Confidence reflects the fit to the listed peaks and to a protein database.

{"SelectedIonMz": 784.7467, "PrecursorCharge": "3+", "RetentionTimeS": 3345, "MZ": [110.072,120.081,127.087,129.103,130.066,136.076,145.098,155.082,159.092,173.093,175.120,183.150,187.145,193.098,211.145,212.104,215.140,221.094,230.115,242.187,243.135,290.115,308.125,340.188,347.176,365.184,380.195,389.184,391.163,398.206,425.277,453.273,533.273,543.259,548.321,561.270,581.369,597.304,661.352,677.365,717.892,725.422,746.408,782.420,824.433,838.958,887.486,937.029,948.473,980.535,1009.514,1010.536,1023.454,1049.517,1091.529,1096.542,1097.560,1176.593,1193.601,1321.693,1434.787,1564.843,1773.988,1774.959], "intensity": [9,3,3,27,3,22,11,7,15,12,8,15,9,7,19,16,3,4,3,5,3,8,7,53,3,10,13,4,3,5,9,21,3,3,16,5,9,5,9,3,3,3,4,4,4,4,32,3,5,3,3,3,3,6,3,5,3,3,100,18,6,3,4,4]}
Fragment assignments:
y1 +R: 175.120
y4 +PLY: 548.321
y5 +E: 677.365
y6 +F: 824.433
y8 +GQ: 1009.514
y9 +S: 1096.542
y10 +P: 1193.601
y10++: 597.304
y11 +K: 1321.693
y11++: 661.352
y12 +I: 1434.787
y12++: 717.892
y13++ +E: 782.420
y14++ +L: 838.958
y15++ +P: 887.486
y17++ +SV: 980.535
b2 +AT: 173.093
b3 +G: 230.115
b2-H2O: 155.082
b3-H2O: 212.104
b6-H2O: 561.270
a2: 145.098
int PL-CO: 183.150
int GY-CO: 193.098
int PL: 211.145
int LE-CO: 215.140
int GY: 221.094
int IK: 242.187
int LE: 243.135
int GYS-H2O: 290.115
int GYS: 308.125
int PLE: 340.188
int PLEI: 453.273
int PLEIK: 581.369
F immonium: 120.081
Y immonium: 136.076
Peptide candidates:
* ATGYSVPLEIKPSGQFEPLYR	99%
Modifications: none
Molecular formula: C109H166N26O32
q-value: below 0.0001
Measured neutral mass: 2351.218 Da
Residues whose order the peaks leave open: A1-T2, S5-V6, G14-Q15, P18-Y20

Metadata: The protease used was trypsin. Fragmented using HCD.